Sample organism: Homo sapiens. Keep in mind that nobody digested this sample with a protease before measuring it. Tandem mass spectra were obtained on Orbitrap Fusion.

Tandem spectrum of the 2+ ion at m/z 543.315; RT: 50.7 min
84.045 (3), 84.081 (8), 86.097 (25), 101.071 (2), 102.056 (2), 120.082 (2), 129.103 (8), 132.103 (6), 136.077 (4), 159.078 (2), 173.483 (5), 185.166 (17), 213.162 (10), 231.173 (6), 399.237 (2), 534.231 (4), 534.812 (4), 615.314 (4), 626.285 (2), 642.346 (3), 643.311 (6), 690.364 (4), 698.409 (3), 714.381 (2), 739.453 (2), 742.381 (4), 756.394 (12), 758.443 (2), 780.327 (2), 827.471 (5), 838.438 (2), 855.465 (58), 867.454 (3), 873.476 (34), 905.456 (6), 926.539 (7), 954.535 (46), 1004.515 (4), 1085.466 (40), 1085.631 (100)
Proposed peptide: VIDEKGNVVL (prob. 99%)
Modified residues: none
Monoisotopic mass: 1084.6128 Da
Intensity explained: 75%
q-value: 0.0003
From protein: Rab3 GTPase-activating protein catalytic subunit (RAB3GAP1, Q15042)
Marked peaks: 84.045 (imm. E-H2O), 84.081 (imm. K-NH3), 86.097 (imm. L/I), 102.056 (imm. E), 132.103 (y1+), 185.166 (a2+), 213.162 (b2+), 231.173 (y2+), 399.237 (internal KGNV), 642.346 (b6+), 756.394 (b7+), 758.443 (y7+), 827.471 (a8+), 838.438 (b8-NH3+), 855.465 (b8+), 873.476 (y8+), 926.539 (a9+), 954.535 (b9+), 1085.631 (prec+)